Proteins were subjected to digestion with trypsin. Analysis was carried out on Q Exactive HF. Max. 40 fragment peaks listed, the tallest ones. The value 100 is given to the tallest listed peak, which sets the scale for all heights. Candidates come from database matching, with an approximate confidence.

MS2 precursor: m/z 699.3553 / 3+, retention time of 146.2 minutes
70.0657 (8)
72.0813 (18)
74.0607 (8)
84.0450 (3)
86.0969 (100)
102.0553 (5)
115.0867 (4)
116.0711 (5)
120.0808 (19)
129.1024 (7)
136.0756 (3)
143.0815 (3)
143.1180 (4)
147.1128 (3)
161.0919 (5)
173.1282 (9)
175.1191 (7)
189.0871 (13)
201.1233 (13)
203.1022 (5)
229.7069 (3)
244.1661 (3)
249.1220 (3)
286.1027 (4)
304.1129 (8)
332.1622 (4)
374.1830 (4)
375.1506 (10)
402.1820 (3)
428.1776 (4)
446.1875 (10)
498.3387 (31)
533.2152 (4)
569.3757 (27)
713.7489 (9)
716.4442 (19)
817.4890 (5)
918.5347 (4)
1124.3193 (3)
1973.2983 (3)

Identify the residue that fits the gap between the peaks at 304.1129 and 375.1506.
The two peaks differ by 71.0377; this matches alanine (A), residue mass 71.0371.

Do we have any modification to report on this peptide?
Yes, it has carbamidomethylation on C9.

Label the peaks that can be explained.
70.0657: Imm-P | 74.0607: Imm-T | 86.0969: Imm-L/I | 115.0867: AA-CO internal | 120.0808: Imm-F | 143.0815: AA internal | 161.0919: a2 | 175.1191: y1 | 189.0871: b2 | 203.1022: TT internal | 249.1220: TF internal | 286.1027: b3-H2O | 304.1129: b3 | 332.1622: SML internal | 375.1506: b4 | 402.1820: LC(+57.02)AG internal | 428.1776: b5-H2O | 446.1875: b5 | 498.3387: y4 | 533.2152: b6 | 569.3757: y5 | 716.4442: y6 | 817.4890: y7 | 918.5347: y8

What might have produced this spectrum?
1) STDAASMLC(+57.02)AGITTFAPLIR: confident, 99%

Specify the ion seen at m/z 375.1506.
The signal at m/z 375.1506 is annotated b4: the first 4 residues (STDA), charge 1+.

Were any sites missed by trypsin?
None present.

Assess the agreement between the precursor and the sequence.
With a calculated m/z of 699.3553, the error comes to -0.1 ppm.